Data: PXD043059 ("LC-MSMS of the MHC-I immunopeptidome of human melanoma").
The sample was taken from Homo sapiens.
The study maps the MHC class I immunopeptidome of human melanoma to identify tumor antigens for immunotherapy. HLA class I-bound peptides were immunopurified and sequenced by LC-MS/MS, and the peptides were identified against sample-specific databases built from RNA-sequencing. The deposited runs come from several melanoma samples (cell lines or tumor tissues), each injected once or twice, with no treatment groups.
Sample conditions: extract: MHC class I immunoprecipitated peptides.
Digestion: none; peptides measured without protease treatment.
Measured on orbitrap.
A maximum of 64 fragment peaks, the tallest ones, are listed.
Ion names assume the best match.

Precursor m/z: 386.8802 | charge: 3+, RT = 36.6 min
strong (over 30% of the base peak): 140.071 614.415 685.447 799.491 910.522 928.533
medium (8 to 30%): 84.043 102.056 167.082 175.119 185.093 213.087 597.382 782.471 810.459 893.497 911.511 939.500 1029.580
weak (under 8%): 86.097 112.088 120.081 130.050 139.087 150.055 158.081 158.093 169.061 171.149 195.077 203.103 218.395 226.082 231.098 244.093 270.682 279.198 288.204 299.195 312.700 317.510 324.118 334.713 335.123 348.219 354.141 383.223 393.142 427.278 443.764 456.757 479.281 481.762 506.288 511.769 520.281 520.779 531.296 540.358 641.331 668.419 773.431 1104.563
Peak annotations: 175.12 -> y1 +R, 288.20 -> y2 +L, 279.20 -> y4^2+ +LR, 614.42 -> y5 +G, 685.45 -> y6 +A, 799.49 -> y7 +N, 928.53 -> y8 +E, 1029.58 -> y9 +T, 231.10 -> b2 +ET, 158.09 -> y1-NH3, 427.28 -> y3-NH3, 540.36 -> y4-NH3, 270.68 -> y4-NH3^2+, 597.38 -> y5-NH3, 299.20 -> y5-NH3^2+, 668.42 -> y6-NH3, 334.71 -> y6-NH3^2+, 782.47 -> y7-NH3, 910.52 -> y8-H2O, 911.51 -> y8-NH3, 506.29 -> y9-H2O^2+, 213.09 -> b2-H2O, 102.06 -> a1, 203.10 -> a2, 226.08 -> internal-EN-H2O, 244.09 -> internal-EN, 84.04 -> immonium E-H2O, 86.10 -> immonium L/I, 112.09 -> immonium R-NH3
Best candidate: ETENAGLRLR
ID confidence: very strong, 99%
Other candidates: -
Calculated monoisotopic mass: 1157.6153 Da; Explained intensity: 76%; Backbone bonds with an ion: 8 of 9; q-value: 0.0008; Protein match: Prelamin-A/C (LMNA, P02545); Protein positions: 53-62; Species: Homo sapiens; Neutral mass: 1157.619 Da; Order taken from the database: L7-R8